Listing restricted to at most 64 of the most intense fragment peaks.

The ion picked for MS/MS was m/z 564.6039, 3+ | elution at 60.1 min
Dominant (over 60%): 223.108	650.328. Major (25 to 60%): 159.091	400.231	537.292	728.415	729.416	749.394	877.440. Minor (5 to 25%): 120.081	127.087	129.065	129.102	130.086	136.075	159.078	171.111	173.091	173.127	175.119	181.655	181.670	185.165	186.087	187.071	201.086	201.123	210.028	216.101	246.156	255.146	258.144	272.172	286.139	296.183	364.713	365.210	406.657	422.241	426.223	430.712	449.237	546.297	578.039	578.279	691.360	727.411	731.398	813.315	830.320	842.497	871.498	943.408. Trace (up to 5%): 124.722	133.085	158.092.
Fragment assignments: 175.12: y1, 272.17: y2, 400.23: y4, 650.33: y6, 749.39: y7, 201.09: b2, 830.32: b9, 943.41: b10, 158.09: y1-NH3, 255.15: y2-NH3, 173.09: a2, 136.08: Y immonium
Sequence: AENGSEGANLVSYGAPR, 90%
Modifications: none
Molecular formula: C70H110N22O27
Theoretical neutral mass: 1690.7911 Da
Mass error: -0.7 ppm
Cleavages seen: 7 of 16
Protein: 4-hydroxyphenylalkanoate adenylyltransferase (fadD29, P95141)
Position in protein: 402-418
Organism: Mycobacterium tuberculosis
Precursor neutral mass: 1690.790 Da
Probable second peptide in the scan: SYWIENSTK (2+, m/z 564.27): 449.24: y4, 578.28: y5, 691.36: y6, 877.44: y7

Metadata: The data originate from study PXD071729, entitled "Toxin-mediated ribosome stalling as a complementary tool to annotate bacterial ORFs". Sample origin: Mycobacterium tuberculosis H37Rv. Proteolysis: trypsin. Instrument of acquisition: Orbitrap Eclipse.